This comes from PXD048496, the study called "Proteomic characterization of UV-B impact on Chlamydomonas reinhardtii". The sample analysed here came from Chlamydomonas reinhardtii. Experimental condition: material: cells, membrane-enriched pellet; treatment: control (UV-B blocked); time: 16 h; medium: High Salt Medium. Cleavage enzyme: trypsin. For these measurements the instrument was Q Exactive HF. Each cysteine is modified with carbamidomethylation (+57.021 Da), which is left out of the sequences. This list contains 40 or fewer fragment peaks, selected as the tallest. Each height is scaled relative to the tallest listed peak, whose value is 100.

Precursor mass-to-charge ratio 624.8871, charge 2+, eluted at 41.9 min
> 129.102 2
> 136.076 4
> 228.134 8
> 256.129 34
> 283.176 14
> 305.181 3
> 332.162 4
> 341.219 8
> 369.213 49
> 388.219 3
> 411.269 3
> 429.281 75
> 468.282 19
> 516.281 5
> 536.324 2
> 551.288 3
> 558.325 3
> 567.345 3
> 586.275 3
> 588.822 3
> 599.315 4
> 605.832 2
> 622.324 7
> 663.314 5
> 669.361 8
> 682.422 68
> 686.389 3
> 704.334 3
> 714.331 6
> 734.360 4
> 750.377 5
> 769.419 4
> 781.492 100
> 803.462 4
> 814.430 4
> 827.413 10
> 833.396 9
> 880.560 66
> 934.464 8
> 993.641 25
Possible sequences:
  (+27.99)-NILVVGPVPGKK: low, 40%
  other: low, 60%
Measured neutral mass: 1247.760 Da
Ions assigned: y4 429.281, y7 682.422, y8 781.492, y9 880.560, y10 993.641, b2 256.129, b3 369.213, b4 468.282, b5 567.345, y1-H2O 129.102, y4-H2O 411.269, b8-NH3 803.462, a2 228.134, a3 341.219, int PGK 283.176